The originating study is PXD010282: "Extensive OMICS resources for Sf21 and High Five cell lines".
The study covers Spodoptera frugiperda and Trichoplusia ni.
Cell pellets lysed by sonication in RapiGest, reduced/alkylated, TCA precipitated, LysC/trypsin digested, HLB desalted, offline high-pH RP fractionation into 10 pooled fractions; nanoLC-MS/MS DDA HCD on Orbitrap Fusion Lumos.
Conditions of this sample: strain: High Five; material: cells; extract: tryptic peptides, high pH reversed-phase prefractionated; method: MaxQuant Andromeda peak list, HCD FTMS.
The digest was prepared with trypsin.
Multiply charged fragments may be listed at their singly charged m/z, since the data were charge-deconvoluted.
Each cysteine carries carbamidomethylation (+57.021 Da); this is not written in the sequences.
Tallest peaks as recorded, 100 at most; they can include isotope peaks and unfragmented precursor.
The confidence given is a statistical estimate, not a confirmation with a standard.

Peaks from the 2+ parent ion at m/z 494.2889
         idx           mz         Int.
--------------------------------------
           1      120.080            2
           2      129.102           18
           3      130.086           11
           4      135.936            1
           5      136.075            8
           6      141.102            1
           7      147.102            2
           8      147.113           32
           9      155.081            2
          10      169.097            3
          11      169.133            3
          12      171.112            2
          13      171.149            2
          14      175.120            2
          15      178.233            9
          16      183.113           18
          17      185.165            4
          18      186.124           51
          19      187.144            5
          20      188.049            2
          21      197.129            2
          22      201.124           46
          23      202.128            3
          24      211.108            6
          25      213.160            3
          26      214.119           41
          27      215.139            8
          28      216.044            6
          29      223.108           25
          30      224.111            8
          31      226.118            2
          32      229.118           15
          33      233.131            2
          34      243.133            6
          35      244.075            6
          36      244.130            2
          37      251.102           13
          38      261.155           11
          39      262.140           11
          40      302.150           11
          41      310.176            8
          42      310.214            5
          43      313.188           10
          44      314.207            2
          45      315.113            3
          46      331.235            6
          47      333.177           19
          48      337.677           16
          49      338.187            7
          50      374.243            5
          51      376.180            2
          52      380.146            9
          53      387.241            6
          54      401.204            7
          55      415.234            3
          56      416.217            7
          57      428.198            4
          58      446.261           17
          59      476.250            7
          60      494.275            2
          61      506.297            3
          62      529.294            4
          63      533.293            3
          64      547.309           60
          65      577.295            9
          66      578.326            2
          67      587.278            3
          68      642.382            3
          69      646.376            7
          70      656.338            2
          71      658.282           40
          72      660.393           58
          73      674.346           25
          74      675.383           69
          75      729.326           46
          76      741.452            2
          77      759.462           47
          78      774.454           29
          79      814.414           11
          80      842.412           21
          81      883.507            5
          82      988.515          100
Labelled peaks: 147.11 -> y1 +K, 262.14 -> y2 +D, 333.18 -> y3 +A, 446.26 -> y4 +L, 547.31 -> y5 +T, 660.39 -> y6 +L, 759.46 -> y7 +V, 229.12 -> b2 +EV, 129.10 -> y1-H2O, 130.09 -> y1-NH3, 244.13 -> y2-H2O, 529.29 -> y5-H2O, 642.38 -> y6-H2O, 741.45 -> y7-H2O, 211.11 -> b2-H2O, 310.18 -> b3-H2O, 201.12 -> a2, 314.21 -> internal-VLT, 401.20 -> internal-TLAD, 202.13 -> a2 isotope
Top hit: EVVLTLADK 99%
Elemental formula: C44H78N10O15
Theoretical neutral mass: 986.5648 Da
Share of listed intensity explained: 34%
Measured neutral mass: 986.563 Da
Order not fixed by the main ion series: E1-V2